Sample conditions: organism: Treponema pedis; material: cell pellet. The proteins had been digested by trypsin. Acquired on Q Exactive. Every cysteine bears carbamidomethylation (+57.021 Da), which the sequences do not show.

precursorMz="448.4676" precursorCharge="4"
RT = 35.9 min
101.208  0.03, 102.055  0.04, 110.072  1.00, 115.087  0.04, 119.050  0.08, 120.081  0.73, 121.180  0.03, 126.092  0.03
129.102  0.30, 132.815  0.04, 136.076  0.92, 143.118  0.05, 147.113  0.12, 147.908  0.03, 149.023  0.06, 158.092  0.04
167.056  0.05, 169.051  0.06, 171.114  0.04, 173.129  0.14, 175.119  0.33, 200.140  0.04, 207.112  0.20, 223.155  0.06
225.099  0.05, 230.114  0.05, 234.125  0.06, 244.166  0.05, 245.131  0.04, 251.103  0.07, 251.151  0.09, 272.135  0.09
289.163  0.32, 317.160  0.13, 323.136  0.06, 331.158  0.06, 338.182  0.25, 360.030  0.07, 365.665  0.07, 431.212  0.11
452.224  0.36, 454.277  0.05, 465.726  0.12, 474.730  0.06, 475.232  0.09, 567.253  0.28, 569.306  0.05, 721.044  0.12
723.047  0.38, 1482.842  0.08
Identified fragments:
175.119 → y_1 +R
289.163 → y_2 +N
452.224 → y_3 +Y
567.253 → y_4 +D
338.182 → b_3 +SLH
431.212 → b_8^2
474.730 → b_9^2 +S
158.092 → y_1-17
272.135 → y_2-17
173.129 → a_2
223.155 → internal LH-28
225.099 → internal SH
251.103 → internal SY
251.151 → internal LH
102.055 → E immonium
110.072 → H immonium
136.076 → Y immonium
Ranking:
* SLHIEGSHSYIDYNR, probability 99%
Formula: C78H115N23O26 | Protein match: Aspartyl/glutamyl-tRNA(Asn/Gln) amidotransferase subunit B (gatB, S5ZWZ1) | Residues: 141-155 | Neutral mass: 1789.841 Da | Residues the ladder does not order: S1-H3, I4-H8, Y10-I11